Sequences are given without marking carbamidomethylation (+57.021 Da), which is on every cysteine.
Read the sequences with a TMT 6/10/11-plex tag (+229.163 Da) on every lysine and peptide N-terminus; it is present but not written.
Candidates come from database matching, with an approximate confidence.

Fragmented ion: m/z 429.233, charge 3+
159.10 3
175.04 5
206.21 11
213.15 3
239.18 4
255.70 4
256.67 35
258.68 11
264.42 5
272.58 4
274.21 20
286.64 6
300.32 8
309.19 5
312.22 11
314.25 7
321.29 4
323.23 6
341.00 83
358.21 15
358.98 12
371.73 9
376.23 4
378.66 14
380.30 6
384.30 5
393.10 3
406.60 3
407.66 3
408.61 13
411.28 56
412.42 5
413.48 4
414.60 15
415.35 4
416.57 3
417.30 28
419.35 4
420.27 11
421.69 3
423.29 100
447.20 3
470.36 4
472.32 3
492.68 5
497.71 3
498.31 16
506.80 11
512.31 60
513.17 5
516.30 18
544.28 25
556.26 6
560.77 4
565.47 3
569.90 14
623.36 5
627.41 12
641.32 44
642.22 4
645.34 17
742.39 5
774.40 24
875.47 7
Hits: {"QWTETHVR": "99%"}
Mods: only the fixed ones
Calculated monoisotopic mass: 1284.6778 Da
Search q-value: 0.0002
From protein: Protein C-ets-1 (ETS1, P14921)
Species: Homo sapiens
Measured neutral mass: 1284.677 Da
Order taken from the database: none
Annotated peaks: y1 +R = 175.04, y2 +V = 274.21, y3 +H = 411.28, y3++ = 206.21, y4 +T = 512.31, y4++ = 256.67, y5 +E = 641.32, y5++ = 321.29, y6 +T = 742.39, y6++ = 371.73, b1 +Q = 358.21, b2 +W = 544.28, b3 +T = 645.34, b4 +E = 774.40, b5 +T = 875.47, b6++ +H = 506.80, b7++ +V = 556.26, y5-H2O = 623.36, y5-H2O++ = 312.22, b3-H2O = 627.41, b4-H2O++ = 378.66, a2 = 516.30, precursor-H2O+++ = 423.29, imm W = 159.10, y3 M+1 = 412.42, y4 M+1 = 513.17, y5 M+1 = 642.22

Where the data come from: Sample: Homo sapiens. Sample details: run type: fraction series; strain: Jurkat; material: cells; health: T-cell acute lymphoblastic leukemia cell line; time: 4 hours; tmt channels: vehicle (DMSO) x3, ALV1 1 µM, ALV2 1 µM; fraction: 4. Enzymatic digestion was performed using trypsin. These are CID spectra acquired on Orbitrap Fusion Lumos. Fragments were measured at unit resolution, so match them within 0.5 m/z.